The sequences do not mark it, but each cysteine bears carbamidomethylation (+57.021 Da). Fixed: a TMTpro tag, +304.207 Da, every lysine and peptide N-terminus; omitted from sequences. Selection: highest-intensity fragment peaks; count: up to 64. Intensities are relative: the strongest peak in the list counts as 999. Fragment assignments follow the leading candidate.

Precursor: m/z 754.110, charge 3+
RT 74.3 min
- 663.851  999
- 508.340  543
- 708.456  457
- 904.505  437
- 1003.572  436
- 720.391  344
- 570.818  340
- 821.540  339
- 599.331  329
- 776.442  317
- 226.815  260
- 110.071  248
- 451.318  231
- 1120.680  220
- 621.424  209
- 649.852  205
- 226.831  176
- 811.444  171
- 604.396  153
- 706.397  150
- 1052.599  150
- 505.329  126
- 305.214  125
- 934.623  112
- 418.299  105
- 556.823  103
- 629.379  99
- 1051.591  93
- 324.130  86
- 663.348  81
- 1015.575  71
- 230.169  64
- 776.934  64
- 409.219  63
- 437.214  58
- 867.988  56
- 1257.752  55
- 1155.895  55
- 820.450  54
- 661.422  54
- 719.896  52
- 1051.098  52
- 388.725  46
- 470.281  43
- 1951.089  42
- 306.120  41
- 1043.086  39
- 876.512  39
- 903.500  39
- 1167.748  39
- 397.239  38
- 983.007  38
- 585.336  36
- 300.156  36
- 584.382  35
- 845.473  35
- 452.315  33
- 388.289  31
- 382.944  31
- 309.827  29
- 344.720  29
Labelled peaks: {"immonium H": 110.071, "internal GEI": 300.156, "cleaved tag": 305.214, "internal HGE-H2O": 306.120, "internal HGE": 324.130, "b1": 418.299, "internal HGEI": 437.214, "y1": 451.318, "b2": 505.329, "y2": 508.340, "b8 2+": 570.818, "b9 2+": 599.331, "b3": 604.396, "y3": 621.424, "y9 2+": 629.379, "b4": 661.422, "b10 2+": 663.851, "y4": 708.456, "b11 2+": 720.391, "b5": 776.442, "b12 2+": 776.934, "b13-H2O 2+": 811.444, "b13 2+": 820.450, "y5": 821.540, "b14-H2O 2+": 867.988, "a6": 876.512, "b6": 904.505, "y6": 934.623, "b7": 1003.572, "y8": 1120.680, "y9": 1257.752}
Candidate: LSVGDQVHGEILSIGK
How sure: almost certain
Mods: only the fixed ones
Elemental formula: C88[13C]14H172N22[15N]4O30
Share of listed intensity explained: 76%
Backbone bonds with an ion: 15 of 15
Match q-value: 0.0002
Protein: 30S ribosomal protein S1 (B9G79_12765, A0A1Z3NA98)
Residues: 35-50
Organism: Bdellovibrio bacteriovorus
Observed mass: 2259.308 Da

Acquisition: Sample source (organism): Bdellovibrio bacteriovorus HD100. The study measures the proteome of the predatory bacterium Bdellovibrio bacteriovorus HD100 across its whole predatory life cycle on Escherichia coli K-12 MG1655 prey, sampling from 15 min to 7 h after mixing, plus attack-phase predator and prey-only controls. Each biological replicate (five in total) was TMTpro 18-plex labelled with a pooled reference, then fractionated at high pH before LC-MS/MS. Conditions of this sample: strain: HD100 and K-12 MG1655; material: cell pellet; genotype: wild type; medium: Ca/HEPES buffer. Protein digestion was performed with trypsin. MS instrument: Orbitrap Fusion Lumos.